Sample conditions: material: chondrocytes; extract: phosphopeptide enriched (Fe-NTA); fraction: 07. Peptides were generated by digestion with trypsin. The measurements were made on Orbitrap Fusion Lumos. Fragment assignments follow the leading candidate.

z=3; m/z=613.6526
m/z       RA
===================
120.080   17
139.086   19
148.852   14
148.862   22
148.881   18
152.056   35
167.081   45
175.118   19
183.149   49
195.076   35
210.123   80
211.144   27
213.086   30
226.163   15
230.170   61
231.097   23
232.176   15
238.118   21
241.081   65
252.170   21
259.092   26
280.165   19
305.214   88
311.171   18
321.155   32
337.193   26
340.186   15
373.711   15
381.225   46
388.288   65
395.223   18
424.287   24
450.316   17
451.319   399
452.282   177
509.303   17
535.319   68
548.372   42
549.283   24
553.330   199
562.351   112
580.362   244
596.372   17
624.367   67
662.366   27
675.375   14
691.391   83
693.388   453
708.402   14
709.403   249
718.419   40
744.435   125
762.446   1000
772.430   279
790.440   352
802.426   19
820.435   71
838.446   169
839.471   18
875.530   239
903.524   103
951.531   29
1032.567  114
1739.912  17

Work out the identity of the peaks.
451.319 y1, 226.163 y1^2+, 580.362 y2, 709.403 y3, 838.446 y4, 951.531 y5, 452.282 b1, 553.330 b2, 624.367 b3, 562.351 y2-H2O, 691.391 y3-H2O, 820.435 y4-H2O, 535.319 b2-H2O, 693.388 b4-H3PO4, 790.440 b5-H3PO4, 903.524 b6-H3PO4, 1032.567 b7-H3PO4, 424.287 a1, 596.372 a3, 183.149 internal PL-CO, 211.144 internal PL, 231.097 internal EE-CO, 241.081 internal EE-H2O, 259.092 internal EE, 340.186 internal PLE, 120.080 imm(F), 305.214 intact tag

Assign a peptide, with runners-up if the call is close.
1. [TMTpro]-FTAS[Phospho]PLEEEK[TMTpro] (secure, 99%)

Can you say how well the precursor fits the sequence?
Referenced to the computed m/z of 613.6526, the error is 0.0 ppm.

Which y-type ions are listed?
y1, y2, y3, y4 and y5.

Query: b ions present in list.
b1, b2 and b3.